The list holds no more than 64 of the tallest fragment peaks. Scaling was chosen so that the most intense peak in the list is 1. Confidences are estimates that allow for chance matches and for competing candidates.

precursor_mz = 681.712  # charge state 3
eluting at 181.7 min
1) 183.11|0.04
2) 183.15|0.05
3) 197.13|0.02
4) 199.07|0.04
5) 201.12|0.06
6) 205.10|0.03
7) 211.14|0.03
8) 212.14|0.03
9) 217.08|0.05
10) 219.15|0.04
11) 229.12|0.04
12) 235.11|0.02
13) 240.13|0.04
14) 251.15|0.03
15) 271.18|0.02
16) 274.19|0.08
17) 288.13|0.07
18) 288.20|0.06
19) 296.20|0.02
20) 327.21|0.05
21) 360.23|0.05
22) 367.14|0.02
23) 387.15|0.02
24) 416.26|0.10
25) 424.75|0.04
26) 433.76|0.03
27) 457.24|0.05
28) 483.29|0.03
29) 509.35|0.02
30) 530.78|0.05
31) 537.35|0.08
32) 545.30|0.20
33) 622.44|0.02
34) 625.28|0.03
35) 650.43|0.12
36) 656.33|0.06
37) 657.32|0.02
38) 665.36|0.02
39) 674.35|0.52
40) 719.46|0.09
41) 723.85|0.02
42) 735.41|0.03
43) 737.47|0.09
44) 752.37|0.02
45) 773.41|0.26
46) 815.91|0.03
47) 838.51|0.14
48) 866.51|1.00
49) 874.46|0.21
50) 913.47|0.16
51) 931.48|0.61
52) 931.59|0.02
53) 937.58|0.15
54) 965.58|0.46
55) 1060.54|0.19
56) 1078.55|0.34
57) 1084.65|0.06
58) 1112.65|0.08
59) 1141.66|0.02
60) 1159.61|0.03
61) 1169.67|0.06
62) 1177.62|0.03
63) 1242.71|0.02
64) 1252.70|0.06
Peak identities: {"288.20": "y2 +LR", "416.26": "y3 +Q", "545.30": "y4 +E", "674.35": "y5 +E", "773.41": "y6 +V", "874.46": "y7 +T", "931.48": "y8 +G", "1078.55": "y9 +F", "1177.62": "y10 +V", "327.21": "b3 +AVR", "537.35": "b5 +PI", "650.43": "b6 +L", "737.47": "b7 +S", "866.51": "b8 +E", "433.76": "b8^2", "965.58": "b9 +V", "483.29": "b9^2", "1112.65": "b10 +F", "1169.67": "b11 +G", "271.18": "y2-NH3", "656.33": "y5-H2O", "657.32": "y5-NH3", "913.47": "y8-H2O", "457.24": "y8-H2O^2", "1060.54": "y9-H2O", "530.78": "y9-H2O^2", "1159.61": "y10-H2O", "719.46": "b7-H2O", "360.23": "b7-H2O^2", "424.75": "b8-H2O^2", "1252.70": "b12-H2O", "509.35": "a5", "622.44": "a6", "838.51": "a8", "937.58": "a9", "1084.65": "a10", "183.11": "internal LS-H2O", "183.15": "internal PI-CO", "199.07": "internal SE-H2O", "201.12": "internal LS", "205.10": "internal FG", "211.14": "internal PI", "217.08": "internal SE", "229.12": "internal EV", "387.15": "internal EEQ"}
Proposed sequence: AVRPILSEVFGTVEEQLR (confidence 99%)
PTMs: none
Molecular formula: C91H151N25O28
Calculated mass: 2042.1160 Da
Intensity explained: 91%
Protein's organism: Chlorobaculum tepidum
Observed mass: 2042.114 Da

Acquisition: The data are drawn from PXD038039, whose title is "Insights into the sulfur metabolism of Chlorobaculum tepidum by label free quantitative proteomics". Species of origin: Chlorobaculum tepidum TLS. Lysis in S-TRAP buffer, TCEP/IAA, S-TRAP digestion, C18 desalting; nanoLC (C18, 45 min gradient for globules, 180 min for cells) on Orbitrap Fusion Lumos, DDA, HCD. Recorded for this sample: material: whole cell lysate; time: 20 hours post incubation. Proteins were digested with trypsin. Acquired with HCD fragmentation.